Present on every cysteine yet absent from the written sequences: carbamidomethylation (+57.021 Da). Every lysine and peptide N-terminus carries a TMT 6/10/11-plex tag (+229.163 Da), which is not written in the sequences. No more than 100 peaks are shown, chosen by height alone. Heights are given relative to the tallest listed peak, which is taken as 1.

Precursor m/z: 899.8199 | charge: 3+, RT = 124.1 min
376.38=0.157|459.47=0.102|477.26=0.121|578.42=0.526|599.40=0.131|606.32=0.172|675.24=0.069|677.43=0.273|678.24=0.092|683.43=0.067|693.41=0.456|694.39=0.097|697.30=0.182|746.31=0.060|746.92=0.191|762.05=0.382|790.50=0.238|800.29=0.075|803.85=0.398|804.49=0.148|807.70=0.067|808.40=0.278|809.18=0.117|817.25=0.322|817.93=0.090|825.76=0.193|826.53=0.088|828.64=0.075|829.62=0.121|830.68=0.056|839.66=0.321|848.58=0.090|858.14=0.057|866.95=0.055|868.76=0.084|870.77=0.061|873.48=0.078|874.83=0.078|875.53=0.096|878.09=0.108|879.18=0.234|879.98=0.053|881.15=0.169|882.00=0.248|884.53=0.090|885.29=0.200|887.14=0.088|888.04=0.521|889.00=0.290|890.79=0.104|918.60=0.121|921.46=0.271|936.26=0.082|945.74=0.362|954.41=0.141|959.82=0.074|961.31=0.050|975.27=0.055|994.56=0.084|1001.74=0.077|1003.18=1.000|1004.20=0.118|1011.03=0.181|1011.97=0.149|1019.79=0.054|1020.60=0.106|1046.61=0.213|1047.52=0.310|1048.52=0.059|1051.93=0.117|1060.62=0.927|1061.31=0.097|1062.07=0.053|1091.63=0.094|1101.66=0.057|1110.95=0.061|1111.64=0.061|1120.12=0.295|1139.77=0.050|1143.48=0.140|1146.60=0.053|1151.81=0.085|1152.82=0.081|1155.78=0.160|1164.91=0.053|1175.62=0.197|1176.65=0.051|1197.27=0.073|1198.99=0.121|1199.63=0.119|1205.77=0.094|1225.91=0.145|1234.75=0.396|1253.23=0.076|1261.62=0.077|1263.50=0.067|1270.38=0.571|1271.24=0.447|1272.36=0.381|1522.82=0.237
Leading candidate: unidentified

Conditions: Sample species: Homo sapiens. Sample conditions: fraction: 5. For digestion, trypsin was used. Fragmentation: CID; instrument: Orbitrap Fusion Lumos. Low-resolution MS/MS; allow 0.5 m/z on fragment masses.